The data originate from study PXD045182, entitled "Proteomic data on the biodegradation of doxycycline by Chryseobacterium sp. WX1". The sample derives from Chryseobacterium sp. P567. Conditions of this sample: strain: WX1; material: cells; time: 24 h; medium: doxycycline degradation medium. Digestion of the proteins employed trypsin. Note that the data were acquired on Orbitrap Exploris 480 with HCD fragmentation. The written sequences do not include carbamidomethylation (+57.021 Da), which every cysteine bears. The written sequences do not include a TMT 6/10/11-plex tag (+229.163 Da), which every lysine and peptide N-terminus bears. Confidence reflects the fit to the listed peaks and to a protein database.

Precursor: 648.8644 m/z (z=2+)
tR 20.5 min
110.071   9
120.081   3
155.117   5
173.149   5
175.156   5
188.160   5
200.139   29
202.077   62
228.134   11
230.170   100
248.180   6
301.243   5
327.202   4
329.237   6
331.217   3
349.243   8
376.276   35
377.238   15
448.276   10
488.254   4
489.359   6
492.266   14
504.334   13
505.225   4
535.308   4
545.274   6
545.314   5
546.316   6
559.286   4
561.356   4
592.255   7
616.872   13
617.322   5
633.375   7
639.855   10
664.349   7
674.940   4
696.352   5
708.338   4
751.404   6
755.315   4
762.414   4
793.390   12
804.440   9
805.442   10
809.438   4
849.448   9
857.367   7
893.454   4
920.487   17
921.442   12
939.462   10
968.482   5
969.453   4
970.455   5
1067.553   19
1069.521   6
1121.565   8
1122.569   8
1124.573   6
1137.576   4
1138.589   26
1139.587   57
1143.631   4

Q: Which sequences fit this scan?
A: FASEEQK 0.99

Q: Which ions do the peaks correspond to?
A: 120.081 is immonium F; 230.170 is intact tag; 349.243 is a1; 376.276 is y1; 377.238 is b1; 448.276 is b2; 504.334 is y2; 535.308 is b3; 633.375 is y3; 639.855 is precursor-H2O 2+; 664.349 is b4; 762.414 is y4; 793.390 is b5; 849.448 is y5; 893.454 is a6; 920.487 is y6; 921.442 is b6

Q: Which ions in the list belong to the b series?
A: b1, b2, b3, b4, b5 and b6.